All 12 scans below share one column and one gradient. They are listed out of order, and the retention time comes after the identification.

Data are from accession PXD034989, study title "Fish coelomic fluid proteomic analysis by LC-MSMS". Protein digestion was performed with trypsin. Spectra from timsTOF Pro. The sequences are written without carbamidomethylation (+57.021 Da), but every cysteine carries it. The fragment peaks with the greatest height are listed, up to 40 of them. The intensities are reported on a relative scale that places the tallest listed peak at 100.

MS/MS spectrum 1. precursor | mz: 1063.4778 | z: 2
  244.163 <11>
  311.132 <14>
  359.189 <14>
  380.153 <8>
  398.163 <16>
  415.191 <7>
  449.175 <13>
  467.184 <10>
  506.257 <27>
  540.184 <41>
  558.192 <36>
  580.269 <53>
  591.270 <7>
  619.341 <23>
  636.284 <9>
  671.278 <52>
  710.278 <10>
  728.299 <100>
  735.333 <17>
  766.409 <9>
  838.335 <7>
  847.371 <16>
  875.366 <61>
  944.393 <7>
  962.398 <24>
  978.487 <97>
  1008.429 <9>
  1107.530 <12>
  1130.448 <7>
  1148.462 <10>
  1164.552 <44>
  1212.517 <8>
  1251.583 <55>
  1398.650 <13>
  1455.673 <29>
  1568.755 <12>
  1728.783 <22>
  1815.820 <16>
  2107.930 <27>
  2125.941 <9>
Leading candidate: (pyro)-QQASCLGFSGEPDFIFDPK
Estimated confidence: 0.99
Annotated peaks:
mz,ion
244.163,y_2
311.132,b_3
359.189,y_3
380.153,b_4-H2O
398.163,b_4
506.257,y_4
540.184,b_5-H2O
558.192,b_5
619.341,y_5
671.278,b_6
728.299,b_7
735.333,internal PDFIFD
766.409,y_6
847.371,a_8
875.366,b_8
944.393,b_9-H2O
962.398,b_9
978.487,y_8
1107.530,y_9
1130.448,b_11-H2O
1148.462,b_11
1164.552,y_10
1251.583,y_11
1398.650,y_12
1455.673,y_13
1568.755,y_14
1728.783,y_15
1815.820,y_16
2125.941,prec
Elution time: 92.1 minutes

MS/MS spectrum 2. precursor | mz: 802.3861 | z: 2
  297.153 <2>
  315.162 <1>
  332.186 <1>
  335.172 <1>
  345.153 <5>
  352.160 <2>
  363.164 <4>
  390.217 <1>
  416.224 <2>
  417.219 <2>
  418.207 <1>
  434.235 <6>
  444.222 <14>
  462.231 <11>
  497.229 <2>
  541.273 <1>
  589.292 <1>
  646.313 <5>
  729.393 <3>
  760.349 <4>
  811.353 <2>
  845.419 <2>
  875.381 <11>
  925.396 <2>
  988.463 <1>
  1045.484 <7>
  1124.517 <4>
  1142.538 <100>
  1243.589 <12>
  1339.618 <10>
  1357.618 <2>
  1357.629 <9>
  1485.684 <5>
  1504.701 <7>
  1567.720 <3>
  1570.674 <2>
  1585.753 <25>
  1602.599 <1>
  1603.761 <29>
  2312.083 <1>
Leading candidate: VFGGTPGIDNGQENAK
Estimated confidence: 0.99
Annotated peaks:
mz,ion
315.162,y_3-NH3
363.164,internal FGGT
434.235,a_5
444.222,b_5-H2O
462.231,b_5
541.273,b_6-H2O
589.292,y_5
646.313,y_6
729.393,b_8
760.349,y_7
875.381,y_8
988.463,y_9
1045.484,y_10
1124.517,y_11-H2O
1142.538,y_11
1243.589,y_12
1339.618,y_14-H2O
1357.629,y_14
1504.701,y_15
1603.761,prec
Elution time: 32.8 minutes

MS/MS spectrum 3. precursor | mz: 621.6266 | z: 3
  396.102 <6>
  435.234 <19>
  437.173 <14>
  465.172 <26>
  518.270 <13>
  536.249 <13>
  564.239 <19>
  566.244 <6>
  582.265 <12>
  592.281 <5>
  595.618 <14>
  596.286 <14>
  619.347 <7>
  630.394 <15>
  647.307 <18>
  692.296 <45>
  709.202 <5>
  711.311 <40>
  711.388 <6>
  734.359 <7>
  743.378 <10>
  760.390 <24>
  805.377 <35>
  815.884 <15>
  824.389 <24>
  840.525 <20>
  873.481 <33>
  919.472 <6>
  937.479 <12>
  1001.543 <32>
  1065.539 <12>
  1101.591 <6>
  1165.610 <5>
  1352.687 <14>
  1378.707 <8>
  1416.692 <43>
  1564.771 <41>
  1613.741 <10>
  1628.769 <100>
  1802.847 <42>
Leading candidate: SFPDDHVQLLEM(ox)PYR
Estimated confidence: 0.99
Annotated peaks:
mz,ion
435.234,y_3
465.172,internal PDDH
518.270,y_4-CH4SO
564.239,internal PDDHV
582.265,y_4
692.296,internal PDDHVQ
711.311,y_5
824.389,y_6
873.481,y_7-CH4SO
919.472,y_7-H2O
937.479,y_7
1001.543,y_8-CH4SO
1065.539,y_8
1352.687,y_11-CH4SO
1416.692,y_11
1564.771,y_13-CH4SO
1628.769,y_13
Elution time: 61.5 minutes

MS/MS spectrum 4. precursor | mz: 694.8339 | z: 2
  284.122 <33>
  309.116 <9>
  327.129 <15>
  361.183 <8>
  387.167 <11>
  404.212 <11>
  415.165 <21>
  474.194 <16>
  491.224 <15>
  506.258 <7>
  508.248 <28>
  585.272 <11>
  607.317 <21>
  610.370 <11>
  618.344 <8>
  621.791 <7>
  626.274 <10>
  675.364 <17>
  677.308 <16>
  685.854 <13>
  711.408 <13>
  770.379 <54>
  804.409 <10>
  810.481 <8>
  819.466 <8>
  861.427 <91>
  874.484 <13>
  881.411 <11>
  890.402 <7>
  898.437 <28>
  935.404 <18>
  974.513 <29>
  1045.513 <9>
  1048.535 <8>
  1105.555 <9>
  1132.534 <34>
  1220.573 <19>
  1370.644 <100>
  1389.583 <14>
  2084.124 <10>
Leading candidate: QQSFQYVFGER
Estimated confidence: 0.99
Annotated peaks:
mz,ion
327.129,b_3-NH3
361.183,y_3
474.194,b_4-NH3
491.224,b_4
508.248,y_4
607.317,y_5
621.791,y_10-H2O 2+
770.379,y_6
881.411,b_7
898.437,y_7
1045.513,y_8
1132.534,y_9
Elution time: 55.7 minutes

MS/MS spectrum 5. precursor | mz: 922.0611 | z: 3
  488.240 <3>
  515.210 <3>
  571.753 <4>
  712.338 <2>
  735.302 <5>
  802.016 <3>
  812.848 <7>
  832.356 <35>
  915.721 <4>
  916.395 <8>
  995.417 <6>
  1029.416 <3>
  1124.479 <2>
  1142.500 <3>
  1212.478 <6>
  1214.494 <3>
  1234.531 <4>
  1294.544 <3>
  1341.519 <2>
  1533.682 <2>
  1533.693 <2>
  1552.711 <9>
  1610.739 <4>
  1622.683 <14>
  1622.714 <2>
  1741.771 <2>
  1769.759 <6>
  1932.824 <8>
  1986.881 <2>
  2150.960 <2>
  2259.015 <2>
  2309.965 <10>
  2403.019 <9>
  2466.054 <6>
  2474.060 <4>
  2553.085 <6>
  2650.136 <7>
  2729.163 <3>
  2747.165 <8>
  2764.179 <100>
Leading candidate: NPSGVCYNHIPALEGCYPSCPSER
Estimated confidence: 0.99
Annotated peaks:
mz,ion
488.240,y_4
515.210,b_9 2+
571.753,b_10 2+
712.338,b_13 2+
735.302,y_6
832.356,y_7
916.395,prec-NH3 3+
995.417,y_8
1029.416,b_9
1124.479,b_10-H2O
1142.500,b_10
1212.478,y_10
1341.519,y_11
1552.711,b_14
1622.683,y_14
1741.771,a_16
1769.759,b_16
1932.824,b_17
1986.881,y_17
2309.965,y_19
2466.054,y_21
2553.085,y_22
2650.136,y_23
2764.179,prec
Elution time: 56.6 minutes

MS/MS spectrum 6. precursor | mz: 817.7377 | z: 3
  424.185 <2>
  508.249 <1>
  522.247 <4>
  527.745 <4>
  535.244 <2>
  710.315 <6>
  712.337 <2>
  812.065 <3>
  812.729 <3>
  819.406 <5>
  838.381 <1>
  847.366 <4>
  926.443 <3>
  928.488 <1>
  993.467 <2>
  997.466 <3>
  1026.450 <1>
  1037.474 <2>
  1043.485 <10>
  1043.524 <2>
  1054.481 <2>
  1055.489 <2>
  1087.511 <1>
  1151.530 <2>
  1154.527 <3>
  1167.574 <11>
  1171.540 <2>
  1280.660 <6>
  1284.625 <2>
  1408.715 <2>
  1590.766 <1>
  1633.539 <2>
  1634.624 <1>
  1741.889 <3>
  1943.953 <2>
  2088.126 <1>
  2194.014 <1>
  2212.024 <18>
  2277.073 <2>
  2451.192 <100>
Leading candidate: RPGGQTDVDAGLLQPVHSDAFDR
Estimated confidence: 0.99
Annotated peaks:
mz,ion
424.185,y_7 2+
508.249,y_4
522.247,y_9 2+
527.745,b_11 2+
710.315,y_6
712.337,b_7
812.065,prec-NH3 3+
847.366,y_7
997.466,b_10
1026.450,y_9-NH3
1037.474,b_11-NH3
1043.485,y_9
1054.481,b_11
1055.489,b_11 iso1
1154.527,y_10-NH3
1167.574,b_12
1171.540,y_10
1280.660,b_13
1284.625,y_11
1408.715,b_14
1741.889,b_17
1943.953,b_19
2277.073,b_22
2451.192,prec
Elution time: 53.6 minutes

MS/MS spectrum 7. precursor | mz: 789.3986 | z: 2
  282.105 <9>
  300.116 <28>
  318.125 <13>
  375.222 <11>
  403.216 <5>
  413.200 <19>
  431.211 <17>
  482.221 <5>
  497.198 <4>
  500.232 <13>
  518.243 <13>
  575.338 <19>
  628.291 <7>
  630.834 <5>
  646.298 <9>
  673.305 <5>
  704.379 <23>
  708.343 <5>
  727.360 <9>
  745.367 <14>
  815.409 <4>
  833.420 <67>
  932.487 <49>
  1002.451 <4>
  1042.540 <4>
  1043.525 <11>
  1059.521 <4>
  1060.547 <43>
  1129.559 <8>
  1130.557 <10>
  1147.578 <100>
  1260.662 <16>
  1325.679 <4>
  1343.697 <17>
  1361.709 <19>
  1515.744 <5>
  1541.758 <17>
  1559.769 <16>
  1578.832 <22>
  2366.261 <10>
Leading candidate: DTTLSQVEESLDLK
Estimated confidence: 0.99
Annotated peaks:
mz,ion
300.116,b_3-H2O
318.125,b_3
375.222,y_3
403.216,a_4
413.200,b_4-H2O
431.211,b_4
500.232,b_5-H2O
518.243,b_5
575.338,y_5
628.291,b_6-H2O
630.834,y_11 2+
646.298,b_6
704.379,y_6
727.360,b_7-H2O
745.367,b_7
815.409,y_7-H2O
833.420,y_7
932.487,y_8
1042.540,y_9-H2O
1043.525,y_9-NH3
1060.547,y_9
1129.559,y_10-H2O
1130.557,y_10-NH3
1147.578,y_10
1260.662,y_11
1343.697,y_12-H2O
1361.709,y_12
Elution time: 76.3 minutes

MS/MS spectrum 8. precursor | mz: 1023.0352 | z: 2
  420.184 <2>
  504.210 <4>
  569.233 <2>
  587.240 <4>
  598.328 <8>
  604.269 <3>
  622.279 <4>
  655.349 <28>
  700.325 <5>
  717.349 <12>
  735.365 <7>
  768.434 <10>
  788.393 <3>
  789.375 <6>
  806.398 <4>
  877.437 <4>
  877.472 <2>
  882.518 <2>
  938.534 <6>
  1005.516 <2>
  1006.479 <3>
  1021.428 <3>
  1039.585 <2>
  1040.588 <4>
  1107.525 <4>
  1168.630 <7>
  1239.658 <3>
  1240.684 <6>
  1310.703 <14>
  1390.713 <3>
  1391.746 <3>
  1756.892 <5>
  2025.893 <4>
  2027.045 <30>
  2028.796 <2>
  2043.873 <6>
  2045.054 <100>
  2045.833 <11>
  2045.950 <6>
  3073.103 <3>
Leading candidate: QYQTTIAAETGLLGPSPAAR
Estimated confidence: 0.99
Annotated peaks:
mz,ion
420.184,b_3
504.210,b_4-NH3
598.328,y_6
604.269,b_5-H2O
622.279,b_5
655.349,y_7
717.349,b_6-H2O
735.365,b_6
768.434,y_8
788.393,b_7-H2O
789.375,b_7-NH3
806.398,b_7
877.437,b_8
877.472,y_18 2+
938.534,y_10
1006.479,b_9
1039.585,y_11
1107.525,b_10
1168.630,y_12
1239.658,y_13
1310.703,y_14
1390.713,b_13
2045.054,prec
Elution time: 65.9 minutes

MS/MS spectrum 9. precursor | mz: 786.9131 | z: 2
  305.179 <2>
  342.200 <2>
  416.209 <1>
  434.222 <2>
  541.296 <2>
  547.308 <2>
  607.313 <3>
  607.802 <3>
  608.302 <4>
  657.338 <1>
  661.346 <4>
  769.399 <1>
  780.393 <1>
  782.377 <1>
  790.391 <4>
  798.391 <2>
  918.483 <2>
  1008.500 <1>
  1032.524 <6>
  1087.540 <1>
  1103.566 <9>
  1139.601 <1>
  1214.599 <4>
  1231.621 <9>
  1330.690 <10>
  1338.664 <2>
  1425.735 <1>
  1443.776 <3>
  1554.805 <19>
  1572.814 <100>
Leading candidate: ELVQANKENLESAK
Estimated confidence: 0.99
Annotated peaks:
mz,ion
305.179,y_3
342.200,b_3
416.209,y_4-H2O
434.222,y_4
541.296,b_5
547.308,y_5
607.313,y_11-H2O 2+
607.802,y_11-NH3 2+
608.302,y_11-NH3 2+ iso1
657.338,y_12-NH3 2+
661.346,y_6
790.391,y_7
918.483,y_8
1008.500,b_9-H2O
1032.524,y_9
1103.566,y_10
1139.601,b_10
1214.599,y_11-NH3
1231.621,y_11
1330.690,y_12
1338.664,b_12-NH3
1443.776,y_13
1572.814,prec
Elution time: 22.0 minutes

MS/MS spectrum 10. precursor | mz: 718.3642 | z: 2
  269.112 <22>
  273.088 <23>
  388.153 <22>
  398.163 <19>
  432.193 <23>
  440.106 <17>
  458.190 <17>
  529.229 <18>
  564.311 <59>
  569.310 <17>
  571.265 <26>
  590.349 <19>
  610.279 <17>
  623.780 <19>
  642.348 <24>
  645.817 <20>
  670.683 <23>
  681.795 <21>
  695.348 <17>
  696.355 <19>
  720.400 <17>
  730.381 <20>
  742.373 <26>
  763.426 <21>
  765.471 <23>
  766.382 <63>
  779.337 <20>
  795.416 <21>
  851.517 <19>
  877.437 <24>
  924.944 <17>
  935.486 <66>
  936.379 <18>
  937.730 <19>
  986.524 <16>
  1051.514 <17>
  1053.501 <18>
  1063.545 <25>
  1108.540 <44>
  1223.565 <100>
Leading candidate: LVDGDGLAMFELR
Estimated confidence: 0.99
Annotated peaks:
mz,ion
564.311,y_4
695.348,y_5
766.382,y_6
1051.514,y_9
1108.540,y_10
1223.565,y_11
Elution time: 79.5 minutes

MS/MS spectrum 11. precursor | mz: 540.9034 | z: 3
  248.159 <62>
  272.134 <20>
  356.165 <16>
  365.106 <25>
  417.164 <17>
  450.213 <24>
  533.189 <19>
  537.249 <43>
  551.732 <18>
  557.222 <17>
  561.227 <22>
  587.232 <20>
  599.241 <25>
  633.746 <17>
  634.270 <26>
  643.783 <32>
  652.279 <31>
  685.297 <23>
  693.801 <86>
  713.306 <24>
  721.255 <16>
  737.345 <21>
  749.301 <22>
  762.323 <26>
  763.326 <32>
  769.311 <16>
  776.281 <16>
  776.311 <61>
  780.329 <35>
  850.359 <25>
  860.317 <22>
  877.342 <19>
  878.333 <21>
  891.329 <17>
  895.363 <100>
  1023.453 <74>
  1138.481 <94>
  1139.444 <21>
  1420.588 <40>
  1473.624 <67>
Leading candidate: FSTFDKDQDSSDTK
Estimated confidence: 0.99
Annotated peaks:
mz,ion
248.159,y_2
450.213,y_4
537.249,y_5
561.227,y_10-NH3 2+
634.270,y_6-H2O
652.279,y_6
693.801,y_12 2+
762.323,y_7-H2O
780.329,y_7
877.342,y_8-H2O
878.333,y_8-NH3
895.363,y_8
1023.453,y_9
1138.481,y_10
1473.624,y_13
Elution time: 16.3 minutes

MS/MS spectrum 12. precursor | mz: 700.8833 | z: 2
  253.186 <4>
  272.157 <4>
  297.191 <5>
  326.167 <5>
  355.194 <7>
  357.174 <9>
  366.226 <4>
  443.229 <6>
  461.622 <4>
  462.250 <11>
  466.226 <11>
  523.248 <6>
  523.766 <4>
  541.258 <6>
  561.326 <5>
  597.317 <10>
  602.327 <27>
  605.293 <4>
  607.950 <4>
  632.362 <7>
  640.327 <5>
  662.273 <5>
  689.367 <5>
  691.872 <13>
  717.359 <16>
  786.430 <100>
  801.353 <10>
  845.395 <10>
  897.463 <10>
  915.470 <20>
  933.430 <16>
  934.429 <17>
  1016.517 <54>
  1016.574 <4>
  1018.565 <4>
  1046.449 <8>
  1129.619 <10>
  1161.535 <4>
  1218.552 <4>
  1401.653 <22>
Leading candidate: LSALTEPGAVTDVK
Estimated confidence: 0.99
Annotated peaks:
mz,ion
272.157,b_3
462.250,y_4
541.258,internal PGAVTD
561.326,y_5
597.317,b_6-H2O
632.362,y_6
689.367,y_7
691.872,prec-H2O 2+
786.430,y_8
897.463,y_9-H2O
915.470,y_9
1016.517,y_10
1129.619,y_11
Looks chimeric with: LAGDLSEDPNFPK (2+, m/z 701.84): b_4 357.174, y_5 602.327, b_8 801.353, y_8 933.430, y_10 1161.535, y_11 1218.552
Elution time: 48.8 minutes